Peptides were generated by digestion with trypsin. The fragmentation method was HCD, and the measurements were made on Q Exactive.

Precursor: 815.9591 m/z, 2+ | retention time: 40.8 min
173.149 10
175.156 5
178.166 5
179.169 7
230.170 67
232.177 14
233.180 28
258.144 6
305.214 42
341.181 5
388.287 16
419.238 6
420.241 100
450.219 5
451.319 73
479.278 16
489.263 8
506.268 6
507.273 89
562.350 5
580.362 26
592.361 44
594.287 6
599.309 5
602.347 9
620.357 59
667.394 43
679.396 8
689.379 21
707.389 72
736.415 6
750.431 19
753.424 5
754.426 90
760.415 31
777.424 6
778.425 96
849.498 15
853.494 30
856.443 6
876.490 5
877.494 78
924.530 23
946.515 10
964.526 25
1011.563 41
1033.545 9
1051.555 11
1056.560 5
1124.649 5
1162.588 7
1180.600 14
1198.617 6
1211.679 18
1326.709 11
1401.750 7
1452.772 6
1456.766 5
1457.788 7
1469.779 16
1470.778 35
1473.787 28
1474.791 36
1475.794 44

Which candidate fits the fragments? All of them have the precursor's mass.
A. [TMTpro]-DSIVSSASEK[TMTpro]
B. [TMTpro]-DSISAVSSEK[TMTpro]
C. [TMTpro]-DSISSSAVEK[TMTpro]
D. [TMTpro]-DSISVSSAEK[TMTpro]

[TMTpro]-DSISAVSSEK[TMTpro], listed as B. Matched ions (b and y): 12 for A, 18 for B, 12 for C and 12 for D.

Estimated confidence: 0.99
Peaks accounted for:
- b1, 420.24
- b5, 778.43
- y4, 754.43
- b2, 507.27
- b6, 877.49
- y1, 451.32
- b4, 707.39
- b3, 620.36
- a3, 592.36
- y3, 667.39
- intact tag, 305.21
- y7, 1011.56
- b5-H2O, 760.42
- y5, 853.49
- y2, 580.36
- b7, 964.53
- y6, 924.53
- b4-H2O, 689.38
- a5, 750.43
- y9, 1211.68
- a2, 479.28
- a6, 849.50
- b9, 1180.60
- b8, 1051.56
- b7-H2O, 946.52
- b3-H2O, 602.35
- b8-H2O, 1033.55
- a4, 679.40
- b2-H2O, 489.26
- b9-H2O, 1162.59
- int SAV, 258.14
- y4-H2O, 736.42
- y8, 1124.65
- y2-H2O, 562.35